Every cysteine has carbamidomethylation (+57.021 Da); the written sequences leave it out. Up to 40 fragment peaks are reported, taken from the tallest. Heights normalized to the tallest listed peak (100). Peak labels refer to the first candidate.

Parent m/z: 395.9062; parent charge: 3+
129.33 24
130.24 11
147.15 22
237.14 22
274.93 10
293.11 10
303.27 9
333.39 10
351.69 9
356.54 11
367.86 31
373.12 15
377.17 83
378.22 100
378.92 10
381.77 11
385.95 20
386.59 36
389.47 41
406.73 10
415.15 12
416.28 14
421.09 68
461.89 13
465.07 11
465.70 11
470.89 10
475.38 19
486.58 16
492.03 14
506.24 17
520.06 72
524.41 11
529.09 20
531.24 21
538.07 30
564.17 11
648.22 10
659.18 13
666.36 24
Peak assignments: [(147.15, "y1"), (538.07, "y4"), (666.36, "y5"), (475.38, "y8 2+"), (237.14, "b2"), (421.09, "b4"), (389.47, "b7 2+"), (470.89, "b8 2+"), (520.06, "b9 2+ or b5")]
Best hit: HVAIVKEYVK - 0.99
Calculated monoisotopic mass: 1184.6917 Da | Error: +4.2 ppm | Intensity explained: 34% | Bonds covered: 7 of 9 | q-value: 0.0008 | Source protein: Aconitate hydratase (C8U37_101223, A0A2T5IRD3) | Position in protein: 337-346 | Species: Trichococcus patagoniensis | Residues the ladder does not order: H1-V2, A3-I4

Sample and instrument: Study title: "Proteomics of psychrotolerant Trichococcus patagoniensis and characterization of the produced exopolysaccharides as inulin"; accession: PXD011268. The biological material was derived from Trichococcus patagoniensis. Sample conditions: strain: DSM 18806T; material: cells; treatment: growth at 30 °C; extract: French press lysate, in-gel tryptic digest; fraction: gel slice a. Proteins were subjected to digestion with trypsin. Which instrument and fragmentation? LTQ Orbitrap and CID. Expect fragment mass errors of up to 0.5 m/z.